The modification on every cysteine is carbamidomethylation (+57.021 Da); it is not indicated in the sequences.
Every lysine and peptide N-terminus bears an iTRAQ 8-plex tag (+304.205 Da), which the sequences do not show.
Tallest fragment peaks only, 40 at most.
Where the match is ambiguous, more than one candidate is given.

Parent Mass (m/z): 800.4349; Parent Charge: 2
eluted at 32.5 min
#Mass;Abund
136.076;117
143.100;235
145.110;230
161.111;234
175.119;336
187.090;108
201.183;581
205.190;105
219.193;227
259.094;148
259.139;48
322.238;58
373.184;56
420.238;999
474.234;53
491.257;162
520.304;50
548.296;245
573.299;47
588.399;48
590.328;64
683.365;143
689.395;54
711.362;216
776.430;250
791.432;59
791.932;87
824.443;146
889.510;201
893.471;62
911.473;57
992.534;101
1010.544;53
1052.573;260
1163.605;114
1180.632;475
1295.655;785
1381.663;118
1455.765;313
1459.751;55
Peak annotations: y_1 (175.119), y_4 (491.257), y_5 (590.328), y_6 (689.395), y_7 (776.430), y_8 (889.510), y_9 (1052.573), y_10 (1180.632), b_1 (420.238), b_2 (548.296), b_3 (711.362), b_4 (824.443), b_5 (911.473), b_6 (1010.544), y_2-NH3 (259.139), y_3-NH3 (373.184), y_4-NH3 (474.234), y_5-NH3 (573.299), y_10-NH3 (1163.605), b_5-H2O (893.471), b_6-H2O (992.534), a_2 (520.304), a_3 (683.365), precursor-H2O++ (791.432), precursor-NH3++ (791.932), immonium Y (136.076)
Leading candidate: DQYLSVVTNTR (very high)
Calculated mass: 1598.8571 Da | Taxon: Ctenopharyngodon idella | Observed mass: 1598.855 Da | Order not fixed by the main ion series: T8-T10

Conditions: Protein cleavage by trypsin. These spectra were measured on Q Exactive.